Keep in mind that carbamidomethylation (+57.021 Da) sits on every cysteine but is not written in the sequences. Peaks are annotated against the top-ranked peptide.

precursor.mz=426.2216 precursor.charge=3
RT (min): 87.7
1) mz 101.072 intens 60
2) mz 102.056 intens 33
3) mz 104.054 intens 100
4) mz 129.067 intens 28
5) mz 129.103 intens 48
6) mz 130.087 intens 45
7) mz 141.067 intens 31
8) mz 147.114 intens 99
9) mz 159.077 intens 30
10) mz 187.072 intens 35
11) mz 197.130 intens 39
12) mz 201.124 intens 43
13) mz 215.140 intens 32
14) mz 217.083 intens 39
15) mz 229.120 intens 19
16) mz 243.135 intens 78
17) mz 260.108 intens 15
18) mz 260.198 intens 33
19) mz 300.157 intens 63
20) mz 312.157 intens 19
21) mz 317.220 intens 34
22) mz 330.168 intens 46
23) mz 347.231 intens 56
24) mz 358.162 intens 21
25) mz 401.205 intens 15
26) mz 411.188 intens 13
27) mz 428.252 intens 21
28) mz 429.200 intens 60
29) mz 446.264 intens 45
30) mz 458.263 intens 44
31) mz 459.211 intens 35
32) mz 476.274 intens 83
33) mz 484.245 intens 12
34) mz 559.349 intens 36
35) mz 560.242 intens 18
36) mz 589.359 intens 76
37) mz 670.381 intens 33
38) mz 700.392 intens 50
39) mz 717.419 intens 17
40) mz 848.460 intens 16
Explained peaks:
- y1 +K, 147.114
- y2 +L, 260.198
- y3 +S, 347.231
- y4 +E, 476.274
- y5 +I, 589.359
- y6 +Q, 717.419
- y7 +M, 848.460
- b2 +AD, 187.072
- b3 +L, 300.157
- b4 +E, 429.200
- b5 +M, 560.242
- y1-H2O, 129.103
- y1-NH3, 130.087
- y4-H2O, 458.263
- y6-NH3, 700.392
- b4-H2O, 411.188
- a2, 159.077
- a4, 401.205
- internal SL, 201.124
- internal LE-CO, 215.140
- internal ES, 217.083
- internal DL, 229.120
- internal LE, 243.135
- internal MQ, 260.108
- internal IES-H2O, 312.157
- internal IES, 330.168
- internal DLE, 358.162
- imm. Q, 101.072
- imm. E, 102.056
- imm. M, 104.054
Matches:
- ADLEMQIESLK 95%
Modifications: none; Calculated monoisotopic mass: 1275.6381 Da; Error: +3.8 ppm; Explained intensity: 81%; Cleavages seen: 9 of 10; Taxon: Homo sapiens; Precursor neutral mass: 1275.643 Da

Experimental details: Sample from Homo sapiens. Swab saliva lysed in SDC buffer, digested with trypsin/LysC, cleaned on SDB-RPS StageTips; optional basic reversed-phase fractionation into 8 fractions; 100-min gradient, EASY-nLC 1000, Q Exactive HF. Conditions of this sample: material: saliva; clinical group: healthy; fraction: 3. Enzyme: trypsin. The spectra were recorded with HCD fragmentation.